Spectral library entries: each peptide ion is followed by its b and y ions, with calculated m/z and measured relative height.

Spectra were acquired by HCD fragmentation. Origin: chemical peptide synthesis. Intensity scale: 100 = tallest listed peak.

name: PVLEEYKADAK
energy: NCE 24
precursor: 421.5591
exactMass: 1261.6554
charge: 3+
mzs: [147.113, 197.128, 218.150, 266.658, 310.213, 333.177, 348.190, 404.214, 412.711, 430.232, 439.255, 465.750, 477.232, 523.264, 532.309, 533.774, 558.782, 568.298, 583.309, 695.372, 731.361, 824.415, 859.456, 953.457, 1066.542]
intensities: [14, 38, 100, 2, 10, 3, 29, 20, 6, 1, 9, 3, 11, 76, 7, 86, 3, 18, 46, 5, 4, 9, 1, 9, 1]
ion: ["y1", "b2", "y2", "y5^2", "b3", "y3", "y6^2", "y4", "y7^2", "b7^2", "b4", "b8^2", "y8^2", "b9^2", "y5", "y9^2", "b10^2", "b5", "y10^2", "y6", "b6", "y7", "b7", "y8", "y9"]

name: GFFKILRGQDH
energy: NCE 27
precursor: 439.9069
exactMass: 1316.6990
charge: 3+
mzs: [156.077, 205.097, 271.104, 363.188, 419.730, 483.778, 524.309, 557.312, 581.822, 838.453, 1047.610]
intensities: [100, 7, 4, 6, 22, 31, 18, 56, 7, 10, 6]
ion: ["y1", "b2", "y2", "y6^2", "y7^2", "y8^2", "b9^2", "y9^2", "b10^2", "y7", "b9"]

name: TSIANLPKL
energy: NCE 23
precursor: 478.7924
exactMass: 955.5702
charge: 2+
mzs: [132.102, 189.087, 260.197, 302.171, 357.250, 373.208, 384.753, 413.245, 428.269, 470.334, 487.251, 584.377, 600.335, 655.414, 697.388, 768.498, 825.483, 855.530]
intensities: [4, 59, 7, 13, 51, 10, 28, 4, 7, 6, 4, 33, 10, 100, 2, 90, 2, 18]
ion: ["y1", "b2", "y2", "b3", "y3", "b4", "y7^2", "b8^2", "y8^2", "y4", "b5", "y5", "b6", "y6", "b7", "y7", "b8", "y8"]

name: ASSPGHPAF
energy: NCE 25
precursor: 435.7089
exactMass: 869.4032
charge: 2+
mzs: [159.076, 166.086, 313.158, 334.176, 356.674, 528.257, 625.309, 705.331, 712.341, 799.373]
intensities: [24, 51, 63, 19, 38, 14, 100, 6, 50, 8]
ion: ["b2", "y1", "y6^2", "y3", "y7^2", "y5", "y6", "b8", "y7", "y8"]

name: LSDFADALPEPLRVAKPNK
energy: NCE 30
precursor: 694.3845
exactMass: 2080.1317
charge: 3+
mzs: [147.113, 201.123, 261.156, 316.150, 358.208, 486.303, 511.827, 624.875, 681.417, 716.935, 774.449, 809.967, 883.502, 941.015, 984.531, 1248.742]
intensities: [60, 52, 13, 37, 48, 12, 14, 100, 37, 50, 63, 80, 34, 32, 34, 23]
ion: ["y1", "b2", "y2", "b3", "y3", "y4", "y9^2", "y11^2", "y12^2", "y13^2", "y14^2", "y15^2", "y16^2", "y17^2", "y18^2", "y11"]

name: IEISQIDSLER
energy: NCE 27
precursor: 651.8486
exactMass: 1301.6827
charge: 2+
mzs: [175.119, 243.134, 304.162, 356.218, 417.246, 430.727, 443.250, 474.243, 504.278, 530.785, 571.309, 595.307, 619.305, 684.393, 732.389, 799.420, 860.447, 886.452, 947.479, 1060.563, 1189.606]
intensities: [5, 100, 4, 13, 3, 5, 6, 4, 12, 12, 8, 10, 34, 3, 31, 1, 22, 1, 74, 56, 8]
ion: ["y1", "b2", "y2", "b3", "y3", "y7^2", "b4", "y8^2", "y4", "y9^2", "b5", "y10^2", "y5", "b6", "y6", "b7", "y7", "b8", "y8", "y9", "y10"]

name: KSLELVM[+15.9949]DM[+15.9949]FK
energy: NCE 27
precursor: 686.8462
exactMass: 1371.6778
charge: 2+
mzs: [147.113, 216.134, 294.181, 329.218, 441.217, 458.261, 466.742, 522.741, 540.259, 556.244, 571.345, 579.283, 670.413, 703.279, 802.347, 817.449, 915.431, 932.476, 1044.474, 1079.511, 1157.558, 1226.580, 1244.590]
intensities: [36, 44, 42, 30, 65, 42, 7, 1, 8, 33, 53, 8, 55, 78, 83, 11, 76, 35, 56, 11, 55, 25, 100]
ion: ["y1", "b2", "y2", "b3", "y3", "b4", "b8^2", "y8^2", "b9^2", "y4", "b5", "y9^2", "b6", "y5", "y6", "b7", "y7", "b8", "y8", "b9", "y9", "b10", "y10"]

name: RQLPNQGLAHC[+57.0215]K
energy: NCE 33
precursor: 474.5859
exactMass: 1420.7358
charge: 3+
mzs: [147.113, 199.629, 222.605, 248.156, 258.123, 285.167, 305.177, 307.143, 314.665, 343.176, 369.206, 397.717, 398.251, 407.205, 444.202, 464.227, 495.304, 512.753, 515.240, 558.307, 569.295, 609.347, 628.324, 685.345, 737.405, 794.427, 813.404, 907.511, 927.447, 978.548, 1024.499]
intensities: [2, 2, 2, 5, 5, 19, 8, 26, 2, 4, 6, 8, 100, 1, 22, 1, 1, 4, 30, 1, 1, 35, 12, 35, 3, 14, 3, 1, 3, 3, 1]
ion: ["y1", "b3^2", "y3^2", "b4^2", "y4^2", "b2", "b5^2", "y2", "y5^2", "y6^2", "b6^2", "b7^2", "b3", "y7^2", "y3", "y8^2", "b4", "y9^2", "y4", "b10^2", "y10^2", "b5", "y5", "y6", "b6", "b7", "y7", "b8", "y8", "b9", "y9"]

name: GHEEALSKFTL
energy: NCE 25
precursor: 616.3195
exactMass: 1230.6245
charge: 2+
mzs: [132.102, 195.088, 233.150, 324.130, 380.218, 426.714, 453.173, 500.248, 508.313, 524.210, 550.772, 587.809, 595.345, 637.294, 708.429, 724.326, 779.466, 852.421, 908.509, 999.489, 1037.551, 1100.537]
intensities: [8, 77, 28, 30, 13, 5, 20, 33, 9, 23, 100, 9, 21, 33, 15, 19, 16, 28, 26, 26, 58, 5]
ion: ["y1", "b2", "y2", "b3", "y3", "b8^2", "b4", "b9^2", "y4", "b5", "b10^2", "y10^2", "y5", "b6", "y6", "b7", "y7", "b8", "y8", "b9", "y9", "b10"]

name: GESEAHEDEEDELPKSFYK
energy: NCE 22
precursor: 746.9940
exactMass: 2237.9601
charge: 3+
mzs: [147.113, 187.071, 274.103, 310.176, 385.216, 403.146, 441.758, 457.245, 474.183, 506.279, 544.277, 563.793, 611.242, 614.715, 628.314, 679.237, 692.835, 735.779, 750.349, 769.424, 814.870, 855.312, 882.508, 883.399, 918.918, 965.403, 983.439, 984.354, 1011.551, 1026.955, 1046.935, 1113.397, 1228.424, 1357.466, 1470.550]
intensities: [23, 17, 4, 7, 30, 5, 24, 2, 6, 34, 6, 12, 11, 13, 8, 31, 12, 13, 8, 100, 25, 4, 7, 37, 18, 5, 5, 4, 4, 15, 11, 6, 14, 23, 16]
ion: ["y1", "b2", "b3", "y2", "y6^2", "b4", "y7^2", "y3", "b5", "y8^2", "y4", "y9^2", "b6", "b11^2", "y10^2", "b12^2", "y11^2", "b13^2", "y12^2", "y6", "y13^2", "b8", "y7", "y14^2", "y15^2", "b17^2", "y16^2", "b9", "y8", "y17^2", "b18^2", "b10", "b11", "b12", "b13"]